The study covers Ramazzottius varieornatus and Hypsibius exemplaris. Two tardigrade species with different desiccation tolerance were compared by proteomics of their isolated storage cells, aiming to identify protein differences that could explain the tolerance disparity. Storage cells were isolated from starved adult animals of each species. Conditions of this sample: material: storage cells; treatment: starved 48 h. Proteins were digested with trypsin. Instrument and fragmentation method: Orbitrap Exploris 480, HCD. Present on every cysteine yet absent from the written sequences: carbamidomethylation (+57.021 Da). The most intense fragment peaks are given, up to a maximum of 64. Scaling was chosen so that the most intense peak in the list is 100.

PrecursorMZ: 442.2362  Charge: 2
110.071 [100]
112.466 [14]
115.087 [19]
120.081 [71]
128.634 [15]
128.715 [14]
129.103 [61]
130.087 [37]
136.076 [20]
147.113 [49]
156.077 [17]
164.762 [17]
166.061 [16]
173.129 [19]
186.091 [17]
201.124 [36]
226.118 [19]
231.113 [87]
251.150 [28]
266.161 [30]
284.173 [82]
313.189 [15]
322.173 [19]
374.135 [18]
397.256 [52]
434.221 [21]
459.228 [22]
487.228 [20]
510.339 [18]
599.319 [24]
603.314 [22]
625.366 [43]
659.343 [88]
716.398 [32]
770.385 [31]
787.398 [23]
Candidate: [-17.0265]-QFDIIHK, very high
PTMs: cyclisation to pyroglutamate on the N-terminus; Chemical formula: C42H62N10O11; Theoretical neutral mass: 882.4600 Da; Share of listed intensity explained: 57%; Bonds covered: 5 of 6; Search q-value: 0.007; Protein match: Apolipoprotein B-100 (BV898_00099, A0A1W0XEP6); Taxon: Hypsibius exemplaris; Neutral mass: 882.458 Da; Residues the ladder does not order: Q1-F2
Peak identities: 147.113 = y(1); 284.173 = y(2); 397.256 = y(3); 510.339 = y(4); 625.366 = y(5); 313.189 = y(5)^2+; 374.135 = b(3); 129.103 = y(1)-H2O; 130.087 = y(1)-NH3; 266.161 = y(2)-H2O; 231.113 = a(2); 251.150 = IH internal; 110.071 = immonium H; 120.081 = immonium F